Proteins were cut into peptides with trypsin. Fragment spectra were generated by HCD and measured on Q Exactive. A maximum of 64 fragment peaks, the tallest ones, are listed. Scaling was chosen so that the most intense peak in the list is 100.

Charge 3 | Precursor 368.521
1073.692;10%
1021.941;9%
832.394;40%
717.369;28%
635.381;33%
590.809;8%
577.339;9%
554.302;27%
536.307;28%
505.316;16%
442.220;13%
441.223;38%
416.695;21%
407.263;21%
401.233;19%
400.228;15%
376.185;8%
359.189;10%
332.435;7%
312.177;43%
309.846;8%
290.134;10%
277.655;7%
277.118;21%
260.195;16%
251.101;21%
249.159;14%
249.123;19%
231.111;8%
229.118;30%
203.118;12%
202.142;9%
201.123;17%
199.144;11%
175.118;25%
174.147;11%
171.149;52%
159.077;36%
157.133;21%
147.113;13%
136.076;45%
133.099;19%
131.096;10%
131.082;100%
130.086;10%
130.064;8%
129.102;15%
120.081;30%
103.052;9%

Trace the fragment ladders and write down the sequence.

Taking the precursor at m/z 368.521 with its charge of 3+, we get a neutral mass of 1102.541 Da.

y series, reading in from the C-terminus, initial value water plus a proton (19.018):
y1 175.118: +156.100 = R
y2 312.177: +137.059 = H
y3 441.223: +129.046 = E
y4 554.302: +113.079 = L/I
y5 717.369: +163.067 = Y
y6 832.394: +115.025 = D
MH+ exceeds the last y ion by 271.15, corresponding to residues not identified by this step

So far the sequence reads [271.15]DYLEHR, with masses in place of the unread parts. Each L may be isoleucine.

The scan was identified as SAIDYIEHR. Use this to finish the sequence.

271.15 = SAI (calculated 271.153)
The peptide's calculated mass is 1102.541 Da.

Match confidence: confident, 99%
Interpreted peaks: 131.082: a_2, 136.076: immonium Y, 312.177: y_2, 832.394: y_6, 441.223: y_3, 159.077: b_2, 229.118: internal-ID, 717.369: y_5, 554.302: y_4, 175.118: y_1, 416.695: y_6²⁺, 201.123: internal-ID-CO, 359.189: y_5²⁺, 277.655: y_4²⁺